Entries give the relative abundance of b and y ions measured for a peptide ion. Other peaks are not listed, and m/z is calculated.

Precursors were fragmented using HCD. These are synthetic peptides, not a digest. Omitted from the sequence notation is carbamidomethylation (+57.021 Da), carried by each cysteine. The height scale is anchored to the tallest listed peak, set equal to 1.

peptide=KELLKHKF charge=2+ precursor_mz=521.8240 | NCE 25
258.145 : 0.05 b2
294.181 : 0.17 y2
371.229 : 0.04 b3
431.240 : 0.15 y3
439.285 : 1.00 b7++
457.777 : 0.07 y7++
484.313 : 0.07 b4
559.335 : 0.06 y4
612.408 : 0.16 b5
672.419 : 0.07 y5
749.467 : 0.14 b6
785.503 : 0.23 y6
877.562 : 0.02 b7
914.546 : 0.27 y7

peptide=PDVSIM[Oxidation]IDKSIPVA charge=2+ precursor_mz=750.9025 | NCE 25
189.123 : 0.02 y2
213.087 : 0.09 b2
286.176 : 1.00 y3
312.155 : 0.10 b3
399.187 : 0.06 b4
399.260 : 0.02 y4
512.271 : 0.04 b5
551.776 : 0.05 b10++
608.318 : 0.03 b11++
614.387 : 0.02 y6
656.844 : 0.07 b12++
659.307 : 0.04 b6
706.379 : 0.09 b13++
729.414 : 0.05 y7
772.391 : 0.05 b7
842.498 : 0.03 y8
887.418 : 0.03 b8
989.534 : 0.08 y9
1015.513 : 0.03 b9
1102.545 : 0.07 b10
1189.650 : 0.05 y11
1215.629 : 0.54 b11
1288.718 : 0.01 y12

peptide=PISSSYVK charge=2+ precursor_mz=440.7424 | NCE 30
147.113 : 0.19 y1
211.144 : 0.17 b2
246.181 : 0.11 y2
298.176 : 0.04 b3
409.245 : 0.04 y3
472.240 : 0.02 b5
496.277 : 0.04 y4
583.309 : 0.07 y5
635.304 : 0.04 b6
670.341 : 1.00 y6
783.425 : 0.38 y7

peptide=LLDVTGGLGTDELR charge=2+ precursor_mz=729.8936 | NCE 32
175.119 : 0.07 y1
227.175 : 0.29 b2
288.203 : 0.11 y2
342.202 : 0.78 b3
417.246 : 0.12 y3
441.271 : 0.04 b4
509.762 : 0.01 y10++
532.273 : 0.04 y4
542.318 : 0.04 b5
633.320 : 0.05 y5
656.361 : 0.02 b7
690.342 : 0.40 y6
803.426 : 0.11 y7
860.447 : 0.24 y8
917.469 : 0.79 y9
1018.516 : 1.00 y10
1117.585 : 0.21 y11
1232.612 : 0.46 y12
1345.696 : 0.02 y13

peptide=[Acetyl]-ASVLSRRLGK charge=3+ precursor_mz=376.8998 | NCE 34
147.113 : 0.02 y1
159.113 : 0.33 y3++
201.087 : 0.04 b2
204.134 : 0.03 y2
317.218 : 0.02 y3
358.730 : 0.04 y6++
415.272 : 0.45 y7++
464.806 : 0.21 y8++
473.319 : 0.02 y4
491.793 : 0.03 b9++
508.322 : 1.00 y9++